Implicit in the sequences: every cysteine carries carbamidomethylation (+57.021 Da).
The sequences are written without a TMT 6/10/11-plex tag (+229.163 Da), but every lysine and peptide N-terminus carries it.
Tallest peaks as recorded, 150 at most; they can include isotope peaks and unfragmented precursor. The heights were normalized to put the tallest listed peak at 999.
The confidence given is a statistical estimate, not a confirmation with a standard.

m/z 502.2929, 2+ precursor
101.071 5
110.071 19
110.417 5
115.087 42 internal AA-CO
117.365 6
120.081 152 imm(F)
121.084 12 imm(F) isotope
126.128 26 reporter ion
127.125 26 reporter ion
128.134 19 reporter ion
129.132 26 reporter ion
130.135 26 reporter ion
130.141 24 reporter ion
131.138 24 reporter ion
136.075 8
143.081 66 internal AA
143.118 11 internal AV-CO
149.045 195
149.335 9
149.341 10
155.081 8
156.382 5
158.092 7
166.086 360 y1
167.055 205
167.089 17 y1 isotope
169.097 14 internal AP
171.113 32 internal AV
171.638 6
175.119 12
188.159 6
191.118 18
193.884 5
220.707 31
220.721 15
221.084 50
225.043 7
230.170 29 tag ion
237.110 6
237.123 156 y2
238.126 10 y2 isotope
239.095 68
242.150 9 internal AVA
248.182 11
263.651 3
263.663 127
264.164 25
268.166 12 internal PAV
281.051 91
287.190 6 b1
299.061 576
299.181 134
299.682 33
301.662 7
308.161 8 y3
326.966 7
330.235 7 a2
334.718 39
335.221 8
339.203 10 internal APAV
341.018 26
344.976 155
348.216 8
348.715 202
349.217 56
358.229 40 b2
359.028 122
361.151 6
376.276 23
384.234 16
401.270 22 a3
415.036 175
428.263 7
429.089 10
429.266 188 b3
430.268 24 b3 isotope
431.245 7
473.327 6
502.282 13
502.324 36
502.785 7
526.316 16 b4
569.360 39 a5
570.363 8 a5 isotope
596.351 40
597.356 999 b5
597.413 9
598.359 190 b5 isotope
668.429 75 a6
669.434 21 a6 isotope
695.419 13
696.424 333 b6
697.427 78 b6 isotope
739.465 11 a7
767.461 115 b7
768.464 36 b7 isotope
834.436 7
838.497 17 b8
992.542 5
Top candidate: GAAPAVAAF (confidence 99%)
Elemental formula: C44[13C]4H75N10[15N]O12
Theoretical neutral mass: 1002.5701 Da
Error: +1.1 ppm
Matched intensity: 55%
Species: Oceanidesulfovibrio marinus
Observed mass: 1002.571 Da
Specificity: one end was not made by the enzyme

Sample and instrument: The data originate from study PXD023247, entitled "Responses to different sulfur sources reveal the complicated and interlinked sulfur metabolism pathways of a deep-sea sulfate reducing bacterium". Species sampled: Oceanidesulfovibrio marinus. The sample: run type: fraction series; strain: CS1; material: cells. Protease for the digest: trypsin. Setup: Q Exactive Plus, HCD.